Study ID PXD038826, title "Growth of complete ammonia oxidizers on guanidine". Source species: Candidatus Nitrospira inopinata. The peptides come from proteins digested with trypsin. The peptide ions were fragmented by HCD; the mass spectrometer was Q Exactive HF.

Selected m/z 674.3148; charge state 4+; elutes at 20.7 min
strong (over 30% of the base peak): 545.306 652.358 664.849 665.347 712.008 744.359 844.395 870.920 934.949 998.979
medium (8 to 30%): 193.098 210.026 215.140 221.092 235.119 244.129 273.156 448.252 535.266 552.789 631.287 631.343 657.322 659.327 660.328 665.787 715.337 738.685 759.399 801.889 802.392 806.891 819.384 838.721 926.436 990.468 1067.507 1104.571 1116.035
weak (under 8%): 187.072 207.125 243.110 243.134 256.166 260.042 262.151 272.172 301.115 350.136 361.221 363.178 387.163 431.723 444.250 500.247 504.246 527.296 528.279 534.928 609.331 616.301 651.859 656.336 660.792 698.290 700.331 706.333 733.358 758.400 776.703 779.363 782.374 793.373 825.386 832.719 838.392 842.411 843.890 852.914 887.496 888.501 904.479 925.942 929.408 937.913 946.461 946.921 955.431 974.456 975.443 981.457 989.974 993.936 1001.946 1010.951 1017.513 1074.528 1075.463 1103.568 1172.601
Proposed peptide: YGENPHQQGAFYREAGSQEPSVSR, almost certain, 99%
Mods: none | Elemental formula: C115H168N36O40 | Calculated mass: 2693.2219 Da | Mass error: +3.1 ppm | Matched intensity: 50% | Order not fixed by the main ion series: Y12-A15, G16-S17, S23-R24
Identified fragments:
262.151  y2
361.221  y3
448.252  y4
545.306  y5
273.156  y5(2+)
946.461  y9
733.358  y13(2+)
806.891  y14(2+)
842.411  y15(2+)
870.920  y16(2+)
934.949  y17(2+)
998.979  y18(2+)
1067.507  y19(2+)
712.008  y19(3+)
1116.035  y20(2+)
744.359  y20(3+)
782.374  y21(3+)
825.386  y22(3+)
844.395  y23(3+)
221.092  b2
350.136  b3
698.290  b6
946.921  b17(2+)
1010.951  b18(2+)
1075.463  b19(2+)
527.296  y5-H2O
528.279  y5-NH3
656.336  y6-H2O
657.322  y6-NH3
500.247  y10-H2O(2+)
925.942  y17-H2O(2+)
926.436  y17-NH3(2+)
989.974  y18-H2O(2+)
990.468  y18-NH3(2+)
937.913  b17-H2O(2+)
1001.946  b18-H2O(2+)
193.098  a2
187.072  internal GE
207.125  internal PH-CO
235.119  internal PH
301.115  internal GEN
363.178  internal PHQ